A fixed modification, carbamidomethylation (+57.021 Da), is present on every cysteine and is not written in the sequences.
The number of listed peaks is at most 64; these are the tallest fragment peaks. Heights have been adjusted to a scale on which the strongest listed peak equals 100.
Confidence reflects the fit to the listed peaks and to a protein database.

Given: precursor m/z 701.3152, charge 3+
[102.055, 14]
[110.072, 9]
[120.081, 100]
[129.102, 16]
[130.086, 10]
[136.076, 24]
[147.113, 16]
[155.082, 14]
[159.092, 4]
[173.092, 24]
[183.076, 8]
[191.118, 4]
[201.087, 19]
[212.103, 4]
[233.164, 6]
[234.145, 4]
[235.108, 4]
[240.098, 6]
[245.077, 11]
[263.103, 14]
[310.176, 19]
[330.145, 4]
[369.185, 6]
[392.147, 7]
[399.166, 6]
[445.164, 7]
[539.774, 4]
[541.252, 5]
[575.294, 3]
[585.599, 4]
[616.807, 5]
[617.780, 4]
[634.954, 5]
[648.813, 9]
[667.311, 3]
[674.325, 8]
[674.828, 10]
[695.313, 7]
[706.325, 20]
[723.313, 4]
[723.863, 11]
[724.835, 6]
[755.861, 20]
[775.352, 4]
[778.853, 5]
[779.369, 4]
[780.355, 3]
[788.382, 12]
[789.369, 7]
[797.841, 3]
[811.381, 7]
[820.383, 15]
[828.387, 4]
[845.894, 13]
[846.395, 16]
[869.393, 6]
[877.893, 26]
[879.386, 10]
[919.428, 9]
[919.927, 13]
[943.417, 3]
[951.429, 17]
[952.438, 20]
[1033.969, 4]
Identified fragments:
y1	147.113
y2	310.176
y8²⁺	539.774
y9²⁺	575.294
y10²⁺	648.813
y11²⁺	706.325
y12²⁺	755.861
y13²⁺	820.383
y14²⁺	877.893
y14³⁺	585.599
y15²⁺	951.429
b2	201.087
y1-H2O	129.102
y1-NH3	130.086
y11-CH4SO²⁺	674.325
y12-CH4SO²⁺	723.863
y13-CH4SO²⁺	788.382
y13-H2O²⁺	811.381
y14-CH4SO²⁺	845.894
y15-CH4SO²⁺	919.428
b2-H2O	183.076
b3-H2O	330.145
a1	102.055
a2	173.092
p-H2O³⁺	695.313
int(FD-CO)	235.108
int(DE)	245.077
int(FD)	263.103
int(FDE)	392.147
imm. H	110.072
imm. F	120.081
imm. Y	136.076
y11-CH4SO²⁺ iso1	674.828
y14-CH4SO²⁺ iso1	846.395
y15-CH4SO²⁺ iso1	919.927
Proposed peptides:
  EAFDEVDM[+15.9949]AHRFAQEYK (confidence 99%)
Mods: oxidation on M8; Monoisotopic mass: 2100.9211 Da; Precursor mass error: +1.3 ppm; Matched intensity: 76%; Cleavages seen: 10 of 16; Source protein: ADP-ribosylhydrolase ARH3 (ADPRS, Q9NX46)

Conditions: The sample is from Homo sapiens. Conditions of this sample: method: Q Exactive, LC-MS/MS. Cleavage enzyme: trypsin. Peptides were fragmented with HCD.